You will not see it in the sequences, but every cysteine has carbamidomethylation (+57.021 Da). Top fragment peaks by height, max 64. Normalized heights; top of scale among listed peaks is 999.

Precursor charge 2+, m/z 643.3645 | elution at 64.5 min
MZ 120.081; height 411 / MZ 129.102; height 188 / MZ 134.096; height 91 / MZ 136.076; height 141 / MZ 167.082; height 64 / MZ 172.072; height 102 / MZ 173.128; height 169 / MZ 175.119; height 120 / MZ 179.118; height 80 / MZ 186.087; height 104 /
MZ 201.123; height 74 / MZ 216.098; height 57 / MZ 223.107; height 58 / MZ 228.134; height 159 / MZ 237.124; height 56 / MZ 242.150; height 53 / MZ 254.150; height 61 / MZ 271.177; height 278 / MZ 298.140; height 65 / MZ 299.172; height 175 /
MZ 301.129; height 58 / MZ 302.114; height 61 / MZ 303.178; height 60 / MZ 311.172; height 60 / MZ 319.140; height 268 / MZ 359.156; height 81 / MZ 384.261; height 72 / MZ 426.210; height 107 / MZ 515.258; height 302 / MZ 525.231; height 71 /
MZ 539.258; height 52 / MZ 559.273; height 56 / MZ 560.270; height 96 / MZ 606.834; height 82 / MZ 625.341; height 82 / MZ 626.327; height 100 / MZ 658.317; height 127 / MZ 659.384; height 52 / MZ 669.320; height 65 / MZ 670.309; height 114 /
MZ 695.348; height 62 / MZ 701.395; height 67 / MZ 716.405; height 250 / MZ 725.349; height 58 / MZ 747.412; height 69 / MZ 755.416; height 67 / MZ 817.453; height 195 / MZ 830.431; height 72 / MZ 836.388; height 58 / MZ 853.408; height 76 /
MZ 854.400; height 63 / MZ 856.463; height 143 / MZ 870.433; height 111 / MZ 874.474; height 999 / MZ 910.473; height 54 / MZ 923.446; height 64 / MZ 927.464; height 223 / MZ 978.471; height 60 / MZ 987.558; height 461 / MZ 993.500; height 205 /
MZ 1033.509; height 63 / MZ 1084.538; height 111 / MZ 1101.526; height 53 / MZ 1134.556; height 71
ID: AGGLLGTGSGLNLR (near certain, 99%)
Modifications: none | Error: -0.4 ppm | Intensity explained: 37% | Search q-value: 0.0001 | Protein: Decreased expression in renal and prostate cancer protein (DERPC, P0CG12) | Residues: 253-266 | Species: Homo sapiens | Stretches of unproven order: A1-G3, S9-L13
Annotation:
874.474  y9+
987.558  y10+
271.177  y2-NH3+
716.405  y7+
817.453  y8+
299.172  b4+
228.134  internal GGL
856.463  y9-H2O+
175.119  y1+
186.087  b3+
216.098  internal GTG
659.384  y6+

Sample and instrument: The sample originates from Homo sapiens. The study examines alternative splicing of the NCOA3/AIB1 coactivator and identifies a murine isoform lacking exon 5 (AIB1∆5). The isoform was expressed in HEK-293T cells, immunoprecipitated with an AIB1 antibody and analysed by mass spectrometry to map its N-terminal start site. Proteolysis: trypsin. Run on Orbitrap Fusion Lumos, fragmented with HCD.